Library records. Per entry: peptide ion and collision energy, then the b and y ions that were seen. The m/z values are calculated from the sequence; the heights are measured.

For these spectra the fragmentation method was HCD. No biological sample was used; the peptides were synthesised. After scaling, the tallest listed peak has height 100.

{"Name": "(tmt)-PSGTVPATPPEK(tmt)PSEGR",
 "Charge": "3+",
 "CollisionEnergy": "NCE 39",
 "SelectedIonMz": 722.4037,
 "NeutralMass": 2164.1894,
 "mz": [175.119, 232.140, 414.255, 451.766, 471.276, 545.268, 564.814, 572.324, 613.341, 663.864, 671.393, 747.909, 810.972, 839.482, 902.526, 940.530, 967.535, 996.046, 1128.621, 1225.674, 1397.759, 1494.811],
 "abundance": [17, 23, 9, 14, 10, 17, 14, 60, 100, 15, 90, 29, 9, 28, 10, 33, 5, 4, 30, 48, 4, 23],
 "annotation": ["y1", "y2", "b2", "y6(2+)", "b3", "y5", "y8(2+)", "b4", "y9(2+)", "y10(2+)", "b5", "y12(2+)", "b12(2+)", "b7", "y6", "b8", "b15(2+)", "b16(2+)", "y8", "y9", "y11", "y12"]}

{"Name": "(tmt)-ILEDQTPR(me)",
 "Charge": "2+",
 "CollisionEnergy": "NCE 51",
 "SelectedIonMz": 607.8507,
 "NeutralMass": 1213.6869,
 "mz": [189.135, 286.187, 343.254, 387.235, 456.338, 515.294, 585.381, 630.321, 700.408, 828.466, 872.447],
 "abundance": [63, 36, 100, 3, 44, 19, 29, 3, 46, 4, 1],
 "annotation": ["y1", "y2", "b1", "y3", "b2", "y4", "b3", "y5", "b4", "b5", "y7"]}

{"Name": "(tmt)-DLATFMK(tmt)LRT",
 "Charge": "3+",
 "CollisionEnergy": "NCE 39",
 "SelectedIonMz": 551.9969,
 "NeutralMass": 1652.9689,
 "mz": [276.167, 345.197, 389.251, 439.278, 458.281, 529.318, 563.336, 598.855, 630.366, 633.370, 655.397, 689.912, 777.434, 877.549, 908.475, 1024.617],
 "abundance": [12, 62, 8, 12, 42, 69, 12, 31, 58, 100, 65, 35, 38, 12, 12, 12],
 "annotation": ["y2", "b1", "y3", "y5(2+)", "b2", "b3", "y7(2+)", "y8(2+)", "b4", "b7(2+)", "y9(2+)", "b8(2+)", "b5", "y5", "b6", "y6"]}

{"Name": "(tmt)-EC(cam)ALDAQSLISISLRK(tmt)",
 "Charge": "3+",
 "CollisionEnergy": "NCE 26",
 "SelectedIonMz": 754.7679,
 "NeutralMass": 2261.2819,
 "mz": [359.213, 376.276, 423.292, 466.808, 519.243, 523.350, 590.281, 623.408, 687.438, 703.365, 722.956, 732.493, 780.470, 818.392, 837.012, 872.530, 889.429, 932.609, 944.014, 952.545, 1045.693, 1104.519, 1217.603],
 "abundance": [21, 20, 3, 3, 7, 3, 7, 4, 4, 10, 100, 4, 13, 55, 9, 10, 6, 10, 14, 30, 6, 5, 4],
 "annotation": ["b1", "y1", "y5(2+)", "y6(2+)", "b2", "y7(2+)", "b3", "y9(2+)", "y10(2+)", "b4", "y11(2+)", "y4", "y12(2+)", "b5", "y13(2+)", "y14(2+)", "b6", "y6", "b15(2+)", "y15(2+)", "y7", "b8", "b9"]}

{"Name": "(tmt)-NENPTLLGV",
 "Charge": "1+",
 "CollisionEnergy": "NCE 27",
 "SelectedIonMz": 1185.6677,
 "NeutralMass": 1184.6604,
 "mz": [344.213, 473.256, 587.299, 599.376, 684.351, 713.419, 785.399, 898.483, 1011.567, 1068.589],
 "abundance": [6, 19, 55, 7, 6, 2, 25, 73, 100, 19],
 "annotation": ["b1", "b2", "b3", "y6", "b4", "y7", "b5", "b6", "b7", "b8"]}

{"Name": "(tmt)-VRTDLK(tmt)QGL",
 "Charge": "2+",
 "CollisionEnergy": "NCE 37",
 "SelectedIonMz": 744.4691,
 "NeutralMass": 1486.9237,
 "mz": [329.239, 485.340, 580.353, 586.387, 650.411, 674.440, 678.922, 701.414, 787.524, 814.498, 902.551, 1003.599, 1159.700],
 "abundance": [16, 14, 7, 41, 35, 17, 35, 100, 77, 10, 10, 13, 6],
 "annotation": ["b1", "b2", "y8(2+)", "b3", "b7(2+)", "y4", "b8(2+)", "b4", "y5", "b5", "y6", "y7", "y8"]}

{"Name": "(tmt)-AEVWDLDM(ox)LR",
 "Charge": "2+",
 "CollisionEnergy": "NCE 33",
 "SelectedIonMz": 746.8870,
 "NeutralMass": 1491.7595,
 "mz": [175.119, 288.203, 301.207, 430.250, 435.238, 529.318, 663.349, 715.398, 830.425, 943.509, 1058.536],
 "abundance": [7, 2, 5, 9, 7, 6, 6, 100, 11, 1, 6],
 "annotation": ["y1", "y2", "b1", "b2", "y3", "b3", "y5", "b4", "b5", "b6", "b7"]}

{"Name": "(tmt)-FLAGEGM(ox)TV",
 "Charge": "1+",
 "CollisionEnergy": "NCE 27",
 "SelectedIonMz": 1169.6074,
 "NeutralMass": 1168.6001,
 "mz": [377.239, 490.323, 561.360, 609.255, 618.381, 680.292, 747.424, 793.376, 804.445, 951.481, 1052.528],
 "abundance": [40, 63, 100, 4, 29, 8, 96, 14, 37, 33, 28],
 "annotation": ["b1", "b2", "b3", "y6", "b4", "y7", "b5", "y8", "b6", "b7", "b8"]}

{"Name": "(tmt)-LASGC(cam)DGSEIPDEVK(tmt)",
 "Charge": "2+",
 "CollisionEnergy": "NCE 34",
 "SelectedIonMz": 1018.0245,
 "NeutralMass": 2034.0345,
 "mz": [343.254, 376.276, 414.291, 475.344, 501.323, 604.387, 718.376, 719.414, 816.466, 833.402, 890.424, 929.551, 977.456, 1106.499, 1202.647, 1219.583, 1317.674, 1431.662, 1534.726, 1560.705],
 "abundance": [32, 46, 20, 23, 16, 47, 8, 4, 100, 57, 9, 9, 7, 42, 30, 46, 6, 16, 4, 5],
 "annotation": ["b1", "y1", "b2", "y2", "b3", "y3", "b5", "y4", "y5", "b6", "b7", "y6", "b8", "b9", "y9", "b10", "y10", "b12", "y12", "b13"]}

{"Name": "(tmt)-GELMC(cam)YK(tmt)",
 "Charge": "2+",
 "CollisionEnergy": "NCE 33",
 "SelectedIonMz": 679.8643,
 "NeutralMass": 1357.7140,
 "mz": [287.192, 376.276, 416.234, 529.318, 539.339, 660.359, 699.370, 820.389, 830.410, 943.494, 983.453, 1072.537],
 "abundance": [29, 99, 100, 88, 63, 74, 73, 45, 57, 44, 32, 13],
 "annotation": ["b1", "y1", "b2", "b3", "y2", "b4", "y3", "b5", "y4", "y5", "b6", "y6"]}

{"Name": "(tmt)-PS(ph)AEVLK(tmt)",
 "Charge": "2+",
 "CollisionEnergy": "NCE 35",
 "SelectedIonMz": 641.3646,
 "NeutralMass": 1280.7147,
 "mz": [327.223, 376.276, 489.360, 494.221, 565.258, 588.428, 694.301, 717.471, 788.508, 793.369, 906.453],
 "abundance": [5, 100, 63, 20, 8, 57, 16, 32, 65, 11, 8],
 "annotation": ["b1", "y1", "y2", "b2", "b3", "y3", "b4", "y4", "y5", "b5", "b6"]}

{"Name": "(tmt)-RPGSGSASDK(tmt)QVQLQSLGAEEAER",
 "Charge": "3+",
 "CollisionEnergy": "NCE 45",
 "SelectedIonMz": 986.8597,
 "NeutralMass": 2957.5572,
 "mz": [175.119, 304.162, 375.199, 386.271, 504.241, 522.767, 701.396, 704.321, 761.342, 765.425, 814.960, 874.427, 878.989, 929.500, 935.531, 961.458, 999.560, 1044.527, 1089.517, 1202.601, 1330.660, 1429.728],
 "abundance": [100, 11, 41, 47, 32, 14, 10, 7, 25, 29, 11, 13, 22, 5, 10, 25, 6, 91, 18, 20, 11, 8],
 "annotation": ["y1", "y2", "y3", "b1", "y4", "b9(2+)", "b10(2+)", "y6", "y7", "b11(2+)", "b12(2+)", "y8", "b13(2+)", "b8", "b14(2+)", "y9", "b15(2+)", "b9", "y10", "y11", "y12", "y13"]}

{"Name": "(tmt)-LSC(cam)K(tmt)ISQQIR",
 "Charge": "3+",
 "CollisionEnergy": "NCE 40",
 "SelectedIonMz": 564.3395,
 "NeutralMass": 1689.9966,
 "mz": [175.119, 288.203, 343.254, 416.262, 430.286, 474.291, 530.833, 544.320, 551.351, 574.349, 590.317, 631.352, 638.378, 674.882, 702.408, 744.436, 758.950, 947.575],
 "abundance": [100, 10, 32, 9, 17, 70, 40, 10, 5, 40, 8, 40, 47, 48, 34, 23, 26, 5],
 "annotation": ["y1", "y2", "b1", "y3", "b2", "b4(2+)", "b5(2+)", "y4", "y7(2+)", "b6(2+)", "b3", "y5", "b7(2+)", "y9(2+)", "b8(2+)", "y6", "b9(2+)", "b4"]}

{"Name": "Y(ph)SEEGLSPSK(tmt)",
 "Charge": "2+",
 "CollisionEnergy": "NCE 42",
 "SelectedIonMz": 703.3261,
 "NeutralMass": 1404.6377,
 "mz": [331.069, 376.276, 460.112, 463.308, 560.361, 647.393, 760.477, 817.498, 946.541],
 "abundance": [28, 50, 5, 33, 100, 65, 8, 17, 3],
 "annotation": ["b2", "y1", "b3", "y2", "y3", "y4", "y5", "y6", "y7"]}